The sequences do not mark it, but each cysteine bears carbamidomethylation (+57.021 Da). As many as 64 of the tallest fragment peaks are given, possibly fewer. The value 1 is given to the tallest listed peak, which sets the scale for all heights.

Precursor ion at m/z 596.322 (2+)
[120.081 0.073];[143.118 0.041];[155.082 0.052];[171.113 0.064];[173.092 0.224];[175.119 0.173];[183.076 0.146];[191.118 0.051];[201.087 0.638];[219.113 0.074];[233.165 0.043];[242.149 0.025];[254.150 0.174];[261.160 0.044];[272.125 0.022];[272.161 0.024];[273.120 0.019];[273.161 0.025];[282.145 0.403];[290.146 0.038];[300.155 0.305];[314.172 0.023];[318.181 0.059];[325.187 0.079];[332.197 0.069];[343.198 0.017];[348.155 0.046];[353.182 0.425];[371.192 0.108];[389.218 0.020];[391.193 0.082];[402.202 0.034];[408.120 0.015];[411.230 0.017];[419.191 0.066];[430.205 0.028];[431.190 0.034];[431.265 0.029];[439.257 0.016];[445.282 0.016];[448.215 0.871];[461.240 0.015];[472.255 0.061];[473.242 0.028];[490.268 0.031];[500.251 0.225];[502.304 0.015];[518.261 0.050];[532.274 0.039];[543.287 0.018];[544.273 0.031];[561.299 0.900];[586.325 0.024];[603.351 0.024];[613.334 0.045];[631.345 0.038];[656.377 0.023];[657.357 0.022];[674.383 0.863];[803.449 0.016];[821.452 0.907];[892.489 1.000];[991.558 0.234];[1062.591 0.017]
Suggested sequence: EAVAFLLGTDR
Estimated confidence: 99%
Modifications: none
Explained intensity: 92%
Observed mass: 1190.629 Da
Residues the ladder does not order: none
Assignments: y_1 175.119, y_2 290.146, y_3 391.193, y_4 448.215, y_5 561.299, y_6 674.383, y_7 821.452, y_7²⁺ 411.230, y_8 892.489, y_9 991.558, y_10 1062.591, b_2 201.087, b_3 300.155, b_4 371.192, b_5 518.261, b_6 631.345, y_2-NH3 273.120, y_4-H2O 430.205, y_4-NH3 431.190, y_5-H2O 543.287, y_5-NH3 544.273, y_6-H2O 656.377, y_6-NH3 657.357, y_7-H2O 803.449, b_2-H2O 183.076, b_3-H2O 282.145, b_4-H2O 353.182, b_5-H2O 500.251, b_6-H2O 613.334, a_2 173.092, a_3 272.161, a_4 343.198, a_5 490.268, a_6 603.351, int AV-CO 143.118, int AV 171.113, int AF-CO 191.118, int AF 219.113, int FL-CO 233.165, int AVA 242.149, int FL 261.160, int VAF 318.181, int AFL 332.197, int AVAF 389.218, int VAFL 431.265, int AFLL 445.282, imm F 120.081

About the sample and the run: Experimental condition: run type: standard. Fragmentation by HCD. Source: synthetic peptides.